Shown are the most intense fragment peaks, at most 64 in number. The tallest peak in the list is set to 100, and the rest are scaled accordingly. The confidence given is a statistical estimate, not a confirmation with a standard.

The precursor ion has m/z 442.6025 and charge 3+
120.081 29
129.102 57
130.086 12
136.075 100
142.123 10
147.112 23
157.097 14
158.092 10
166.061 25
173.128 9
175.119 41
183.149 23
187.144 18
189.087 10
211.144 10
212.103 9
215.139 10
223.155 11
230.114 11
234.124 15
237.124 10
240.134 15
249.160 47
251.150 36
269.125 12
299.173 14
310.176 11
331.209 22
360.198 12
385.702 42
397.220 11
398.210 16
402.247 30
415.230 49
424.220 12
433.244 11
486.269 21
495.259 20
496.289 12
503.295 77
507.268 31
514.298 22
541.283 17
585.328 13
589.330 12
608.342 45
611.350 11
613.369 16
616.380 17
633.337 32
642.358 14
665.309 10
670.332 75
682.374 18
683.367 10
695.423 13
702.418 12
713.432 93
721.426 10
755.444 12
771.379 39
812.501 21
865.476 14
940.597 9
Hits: {"VGTQKVPLTAGVR": "confident"}
Modified residues: none
Monoisotopic mass: 1324.7827 Da
Error: +2.2 ppm
Share of listed intensity explained: 38%
Bond coverage: 9 of 12
Neutral mass: 1324.786 Da
Stretches of unproven order: V1-G2, T3-Q4, G11-V12
Peaks accounted for: 129.10 a2, 157.10 b2, 158.09 y1-NH3, 175.12 y1, 212.10 internal-TAG-H2O, 230.11 internal-TAG, 240.13 b3-H2O, 331.21 y3, 402.25 y4, 415.23 internal-GTQK, 486.27 y5-NH3, 496.29 b5-H2O, 503.30 y5, 514.30 b5, 613.37 b6, 616.38 y6, 695.42 y7-H2O, 713.43 y7, 812.50 y8, 940.60 y9

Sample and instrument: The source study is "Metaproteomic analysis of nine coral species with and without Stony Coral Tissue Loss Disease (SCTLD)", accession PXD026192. enzyme=trypsin. Measurements were performed with Orbitrap Fusion Lumos as the instrument.